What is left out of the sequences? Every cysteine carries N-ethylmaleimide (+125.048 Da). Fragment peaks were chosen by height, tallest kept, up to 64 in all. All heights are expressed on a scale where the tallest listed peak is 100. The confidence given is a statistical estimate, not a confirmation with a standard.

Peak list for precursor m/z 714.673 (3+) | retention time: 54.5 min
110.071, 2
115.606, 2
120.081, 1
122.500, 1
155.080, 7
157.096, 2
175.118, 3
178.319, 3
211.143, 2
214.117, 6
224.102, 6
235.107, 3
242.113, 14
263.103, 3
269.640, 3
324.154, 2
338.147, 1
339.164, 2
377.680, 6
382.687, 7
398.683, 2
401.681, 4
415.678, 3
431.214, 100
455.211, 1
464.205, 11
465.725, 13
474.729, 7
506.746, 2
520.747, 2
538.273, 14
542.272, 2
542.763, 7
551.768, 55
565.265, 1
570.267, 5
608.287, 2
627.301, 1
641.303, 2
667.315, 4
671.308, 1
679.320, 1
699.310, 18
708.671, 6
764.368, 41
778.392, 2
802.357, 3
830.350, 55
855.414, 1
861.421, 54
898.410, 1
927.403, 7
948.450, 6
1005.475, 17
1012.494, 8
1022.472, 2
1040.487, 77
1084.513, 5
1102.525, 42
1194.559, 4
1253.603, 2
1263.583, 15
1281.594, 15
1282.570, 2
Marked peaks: 175.118: y1 +R | 538.273: y4 +PHE | 269.640: y4²⁺ | 667.315: y5 +E | 764.368: y6 +P | 382.687: y6²⁺ | 861.421: y7 +P | 431.214: y7²⁺ | 948.450: y8 +S | 474.729: y8²⁺ | 1005.475: y9 +G | 1102.525: y10 +P | 551.768: y10²⁺ | 855.414: y15²⁺ | 263.103: b2 +DF | 570.267: b5 +VAH | 699.310: b6 +E | 830.350: b7 +M | 415.678: b7²⁺ | 927.403: b8 +P | 464.205: b8²⁺ | 1040.487: b9 +L | 520.747: b9²⁺ | 1194.559: b11 +PG | 1281.594: b12 +S | 641.303: b12²⁺ | 465.725: y8-H2O²⁺ | 1084.513: y10-H2O | 542.763: y10-H2O²⁺ | 1022.472: b9-H2O | 1263.583: b12-H2O | 235.107: a2 | 542.272: a5 | 802.357: a7 | 1012.494: a9 | 1253.603: a12 | 708.671: precursor-H2O³⁺ | 155.080: PG internal | 211.143: PL internal | 224.102: PGS-H2O internal | 242.113: PGS internal | 324.154: PPE internal | 338.147: AHE internal | 339.164: PGSP internal | 565.265: PGSPPE internal | 110.071: immonium H | 120.081: immonium F
Sequences that fit:
1. DFVAHEMPLPGSPPEPHER | 0.99
Molecular formula: C95H140N26O29S
Share of listed intensity explained: 94%
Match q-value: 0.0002
Source protein: Organic solute transporter Ostalpha-domain containing protein (FGENESH: predicted gene_8.173, A0A0K3CIJ0)
Protein positions: 589-607
Residues the ladder does not order: D1-F2, V3-A4, P16-E18

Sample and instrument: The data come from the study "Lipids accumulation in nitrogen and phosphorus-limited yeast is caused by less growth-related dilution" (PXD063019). The study covers Yarrowia lipolytica and Rhodotorula toruloides. The sample: strain: IFO0880; material: cells; method: label-free data-dependent acquisition, Orbitrap Fusion Lumos. Cleavage enzyme: trypsin. The peptide ions were fragmented by HCD.